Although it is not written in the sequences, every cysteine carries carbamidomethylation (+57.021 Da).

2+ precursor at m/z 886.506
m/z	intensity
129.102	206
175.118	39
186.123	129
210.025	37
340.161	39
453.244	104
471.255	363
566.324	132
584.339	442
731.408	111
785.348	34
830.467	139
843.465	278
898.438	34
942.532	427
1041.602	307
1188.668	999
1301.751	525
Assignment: IGDGKIFVVNLEQAIR (prob. 90%)
Molecular formula: C80H134N22O23
Theoretical neutral mass: 1770.9992 Da
Intensity explained: 92%
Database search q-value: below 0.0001
Source protein: Activator of NRII(GlnL/NtrB) phosphatase (glnK, Q88CE7)
Residues: 86-101
Protein's organism: Pseudomonas putida
Precursor neutral mass: 1770.997 Da
Fragment assignments: 1188.668 = y10, 1301.751 = y11, 584.339 = b6, 942.532 = y8, 471.255 = b5, 1041.602 = y9, 843.465 = y7, 830.467 = b8, 566.324 = b6-H2O, 186.123 = internal-GK, 731.408 = b7, 453.244 = b5-H2O, 175.118 = y1

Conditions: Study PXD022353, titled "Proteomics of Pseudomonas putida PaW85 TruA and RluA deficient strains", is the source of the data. Organism: Pseudomonas putida KT2440. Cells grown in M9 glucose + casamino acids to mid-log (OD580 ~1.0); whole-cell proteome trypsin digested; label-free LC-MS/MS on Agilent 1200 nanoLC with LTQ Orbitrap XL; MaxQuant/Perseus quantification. Experimental condition: strain: PaW85 (KT2440 isogenic); material: whole cells; genotype: rluA deletion; medium: M9 glucose + casamino acids; time: mid-log phase. For digestion, trypsin was used. Note that the instrument was LTQ Orbitrap XL.